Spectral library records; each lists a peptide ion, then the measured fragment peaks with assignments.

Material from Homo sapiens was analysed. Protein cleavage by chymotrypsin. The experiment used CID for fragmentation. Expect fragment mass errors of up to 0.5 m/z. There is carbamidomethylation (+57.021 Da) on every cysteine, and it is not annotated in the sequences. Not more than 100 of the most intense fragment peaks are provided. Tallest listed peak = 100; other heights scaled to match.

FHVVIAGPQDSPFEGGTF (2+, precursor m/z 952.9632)
384.24	15	b3
475.27	20	?
483.30	14	b4
588.35	18	?
596.36	27	b5
597.38	15	?
667.40	42	b6
668.43	19	b6 iso1
706.49	18	b7-18
724.46	24	b7
751.49	14	?
754.37	54	y7
755.37	17	y7 iso1
763.17	24	?
783.22	24	?
788.44	21	?
791.66	20	?
804.37	24	?
814.21	20	?
820.22	48	?
821.18	19	?
823.14	26	?
841.30	31	y8
842.27	22	?
843.48	13	?
850.52	15	?
851.71	15	?
852.54	96	?
853.60	15	?
856.48	18	?
861.72	48	?
862.64	32	?
865.25	14	?
870.75	96	?
871.59	16	?
878.55	17	?
879.50	69	y17^2+
881.56	13	?
885.37	21	?
886.48	14	?
887.59	27	?
888.61	18	?
891.87	14	?
894.52	16	?
899.69	15	?
903.72	17	?
907.58	19	?
908.38	15	?
909.41	20	?
913.66	14	?
916.52	23	?
917.61	26	?
918.47	14	?
920.48	18	?
921.52	20	?
923.18	18	?
923.86	24	?
926.40	23	?
929.42	20	?
931.51	26	b9-18
932.59	21	?
934.81	15	?
935.61	100	?
936.58	30	?
939.28	14	?
940.28	13	?
941.43	25	?
942.41	16	?
943.81	23	?
944.57	62	?
1042.71	14	?
1064.61	28	b10
1065.60	27	?
1101.31	13	?
1102.37	16	?
1126.61	14	?
1134.78	25	?
1135.68	33	?
1140.26	18	?
1151.58	52	b11
1152.60	31	b11 iso1
1168.82	40	?
1181.54	15	y11
1182.63	13	y11 iso1
1202.50	13	?
1220.44	20	?
1221.54	13	?
1238.54	34	y12
1239.55	29	y12 iso1
1309.56	36	y13
1310.57	31	y13 iso1
1317.61	47	?
1318.64	38	?
1395.65	17	b13
1396.66	16	b13 iso1
1411.64	13	?
1422.62	17	y14
1423.67	16	y14 iso1
1524.73	16	b14
1525.74	17	b14 iso1
Probability: 99%

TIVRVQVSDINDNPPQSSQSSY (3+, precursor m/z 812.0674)
528.41	8	?
556.54	12	b10^2+
580.32	10	?
613.44	9	b11^2+
658.28	7	y6
659.24	6	?
671.04	21	b12^2+
672.08	6	?
681.42	11	?
688.13	7	?
697.55	12	b6
698.58	5	b6 iso1
705.07	13	?
706.02	6	?
710.50	9	?
711.63	7	?
713.74	7	?
714.65	7	?
715.49	6	?
717.07	7	?
719.18	35	?
720.10	19	?
721.58	8	?
726.62	6	?
727.90	78	b13^2+
728.58	100	?
730.08	9	?
730.99	7	?
734.17	7	?
740.22	24	?
742.64	10	?
743.81	7	?
745.74	13	?
746.52	10	?
747.62	8	?
751.23	7	?
752.27	11	?
757.50	7	?
758.54	8	?
759.48	7	?
762.54	8	?
763.37	6	?
766.41	8	?
767.51	9	b14-18^2+ or y14-18^2+
768.60	12	a7
769.49	8	?
774.58	6	?
775.51	5	?
776.62	17	b14^2+
777.58	6	?
779.64	5	?
781.42	7	?
784.39	6	?
785.45	6	?
788.28	6	?
790.25	8	?
791.15	8	?
792.39	7	?
794.46	42	?
795.41	9	?
796.58	23	b7
797.60	12	b7 iso1
800.45	25	?
801.33	7	?
802.66	8	?
803.51	10	?
883.44	14	y8
884.62	6	y8 iso1
889.23	16	b16^2+
890.31	6	?
931.18	6	?
932.75	10	b17^2+
958.64	7	?
959.47	5	?
960.08	10	?
962.60	8	?
963.50	6	?
965.68	7	?
967.60	6	?
976.28	8	b18^2+
980.45	100	y9
981.43	51	y9 iso1
982.43	14	?
998.57	8	b9
1031.41	7	?
1032.24	7	?
1040.28	23	b19^2+
1074.87	11	?
1077.67	6	?
1083.79	20	b20^2+
1084.59	7	?
1094.47	9	y10
1095.67	8	?
1110.28	6	?
1111.56	10	?
1118.32	12	?
1119.22	10	?
1127.31	27	b21^2+
1128.08	11	?
1323.55	6	y12
Probability: 99%

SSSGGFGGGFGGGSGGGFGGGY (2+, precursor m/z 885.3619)
353.21	13	y4
487.22	12	?
500.33	9	y5
505.22	10	b6-18
523.28	14	b6
557.32	11	y6
614.31	13	y7
637.23	11	b8
671.34	31	y8
676.37	10	b9-18
691.16	13	?
748.39	10	?
757.42	15	?
758.36	19	y9
766.22	12	?
771.27	9	?
776.82	15	?
785.68	29	?
786.44	14	?
788.32	9	?
794.75	33	?
795.46	12	?
797.38	10	?
798.60	9	?
802.62	14	?
803.27	15	?
804.00	11	?
805.32	17	?
812.36	9	?
814.48	9	?
815.40	22	y10
820.44	10	?
823.31	36	b10-18
824.30	22	b10-18 iso1
825.47	9	?
826.61	9	?
827.82	14	?
828.64	15	?
830.21	13	?
831.14	11	?
832.48	12	?
835.37	9	?
836.33	12	?
839.63	9	?
841.36	63	b10
842.32	16	b10 iso1
844.32	10	?
849.28	10	?
852.39	11	?
853.46	15	?
855.40	11	?
858.33	14	?
859.08	12	?
862.37	16	?
863.10	10	?
863.83	11	?
865.43	14	?
867.50	100	?
868.61	11	?
872.37	29	y11
873.47	20	y11 iso1
876.38	74	precursor-18^2+
898.43	9	b11
911.36	9	y12-18
929.36	86	y12
930.38	18	y12 iso1
937.38	9	b12-18
955.42	16	b12
980.35	9	?
989.37	23	?
994.36	10	?
1012.48	17	b13
1027.48	30	?
1028.68	12	?
1063.76	9	?
1064.70	12	?
1070.41	15	?
1076.49	22	y13
1079.74	9	?
1081.43	15	b14-18
1099.42	31	b14
1100.47	10	b14 iso1
1113.12	10	?
1125.51	10	?
1133.45	20	y14
1136.58	9	?
1156.46	14	b15
1190.48	25	y15
1204.74	9	?
1213.48	17	b16
1214.39	9	b16 iso1
1226.27	10	?
1229.49	9	y16-18
1247.51	64	y16
1248.48	15	y16 iso1
1270.52	13	b17
1399.57	12	b18-18
1417.55	36	b18
1418.57	11	b18 iso1
1474.58	15	b19
Probability: 99%

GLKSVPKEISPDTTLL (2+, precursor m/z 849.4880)
430.26	6	?
467.29	14	b5-18
485.36	23	b5
528.36	6	?
558.32	6	?
609.32	7	?
615.44	6	?
626.46	6	?
627.33	7	?
633.25	7	?
645.36	7	?
657.37	6	?
659.34	19	y6
660.29	6	y6 iso1
676.84	6	?
684.35	7	?
698.98	7	?
700.23	12	?
710.44	7	b7
716.31	16	?
718.44	28	?
720.48	6	?
727.52	22	b14^2+
728.48	9	?
734.37	15	?
739.45	8	?
744.53	10	?
746.43	26	y7
747.71	7	?
753.42	14	?
754.33	7	?
755.48	7	?
756.52	8	?
758.75	7	?
759.92	31	?
761.04	11	?
764.60	12	y14^2+
766.07	17	?
767.37	9	?
770.10	21	?
773.14	8	?
775.05	43	?
782.49	11	?
783.21	10	?
784.11	100	b15^2+
785.23	6	?
786.17	6	?
788.23	17	?
788.91	10	?
791.98	7	?
792.82	7	?
794.43	16	?
796.75	21	?
797.59	6	?
803.67	7	?
806.27	12	?
813.56	8	?
815.71	8	?
817.62	8	?
821.43	7	?
822.52	6	?
823.32	7	?
826.68	9	?
828.23	8	?
829.62	7	?
831.47	68	?
832.36	16	?
833.66	7	?
837.51	14	?
838.29	6	?
839.60	7	b8
840.57	24	precursor-18^2+
952.59	36	b9
953.60	9	b9 iso1
956.70	9	?
957.50	10	?
969.48	9	?
970.36	6	?
1013.09	20	?
1021.63	8	b10-18
1039.61	32	b10
1040.58	8	b10 iso1
1041.61	6	?
1052.67	6	?
1064.57	7	?
1065.67	8	?
1082.58	24	?
1083.52	8	?
1115.55	9	?
1140.58	10	?
1144.20	12	?
1150.24	6	?
1151.13	57	?
1152.75	21	?
1153.65	8	?
1213.69	60	y11
1214.69	18	y11 iso1
1251.70	10	b12
1268.64	10	?
1399.76	9	y13
Probability: 99%

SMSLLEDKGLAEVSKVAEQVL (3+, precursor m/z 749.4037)
298.31	1	?
329.23	1	?
339.19	1	?
359.22	1	?
428.22	2	?
488.29	3	y4
489.23	1	y4 iso1
556.38	1	?
573.44	1	?
600.99	10	?
630.21	7	b18^3+
636.02	4	?
637.85	3	b12^2+
638.45	2	?
643.33	3	?
657.44	4	?
658.43	1	?
667.03	5	?
673.01	52	b19^3+
675.47	2	?
687.53	7	b13^2+
688.33	2	?
690.77	3	?
696.81	40	?
700.03	2	?
706.12	31	b20^3+
714.30	1	?
731.11	5	b14^2+
732.11	2	?
738.03	1	?
740.60	1	?
786.30	1	?
795.23	6	b15^2+
796.17	1	?
844.67	7	b16^2+
845.56	1	?
871.42	1	?
873.51	2	y8
880.23	34	b17^2+
881.10	7	?
937.00	1	?
944.77	21	b18^2+
945.64	4	?
953.29	1	?
1000.25	1	?
1001.37	1	?
1008.81	100	b19^2+
1009.56	29	?
1010.57	6	?
1014.80	1	?
1058.36	24	b20^2+
1059.07	6	?
1059.74	1	?
1074.54	1	?
1145.59	1	?
1200.52	10	?
1201.52	5	?
Probability: 99%